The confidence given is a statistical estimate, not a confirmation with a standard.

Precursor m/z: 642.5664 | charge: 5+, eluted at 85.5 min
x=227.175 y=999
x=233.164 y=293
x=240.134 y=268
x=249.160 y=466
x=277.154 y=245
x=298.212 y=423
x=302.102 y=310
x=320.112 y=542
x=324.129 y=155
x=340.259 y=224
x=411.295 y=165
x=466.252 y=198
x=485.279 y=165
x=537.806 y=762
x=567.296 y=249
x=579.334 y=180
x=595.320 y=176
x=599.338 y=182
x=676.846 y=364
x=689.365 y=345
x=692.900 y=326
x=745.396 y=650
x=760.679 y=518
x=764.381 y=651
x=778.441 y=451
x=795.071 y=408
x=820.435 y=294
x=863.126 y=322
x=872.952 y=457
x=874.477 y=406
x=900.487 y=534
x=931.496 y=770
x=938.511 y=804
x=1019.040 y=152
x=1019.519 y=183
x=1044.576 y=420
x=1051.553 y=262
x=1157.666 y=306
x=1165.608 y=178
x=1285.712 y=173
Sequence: VALLLLEKEVLDKNDMVQLLGPRPFTEK - 90%
Molecular formula: C146H246N36O42S; Precursor mass error: +0.5 ppm; Cleavages seen: 8 of 27; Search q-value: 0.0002; Protein: Mitochondrial inner membrane m-AAA protease component AFG3L2 (Afg3l2, Q8JZQ2); Neutral mass: 3207.796 Da; Order not fixed by the main ion series: V1-L5, L6-K13, N14-M16, P22-K28
Annotated peaks: ALL internal = 298.212 | LLL internal = 340.259 | ALLL internal = 411.295 | y8^2+ = 466.252 | y10^2+ = 579.334 | y12^2+ = 692.900 | y15^2+ = 872.952 | y7 = 874.477 | y23^3+ = 900.487 | y8 = 931.496 | y9 = 1044.576 | y10 = 1157.666 | y11 = 1285.712

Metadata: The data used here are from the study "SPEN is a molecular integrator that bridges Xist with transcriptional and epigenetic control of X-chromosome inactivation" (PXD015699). The sample analysed here came from Mus musculus. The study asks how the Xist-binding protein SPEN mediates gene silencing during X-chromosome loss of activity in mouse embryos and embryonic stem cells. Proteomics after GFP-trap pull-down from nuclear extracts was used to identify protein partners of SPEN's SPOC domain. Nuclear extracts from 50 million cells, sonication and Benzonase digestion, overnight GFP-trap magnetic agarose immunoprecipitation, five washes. Sample conditions: material: nuclear extract; extract: GFP-trap immunoprecipitate. Proteolysis was carried out with trypsin. Instrument: Q Exactive HF-X, HCD.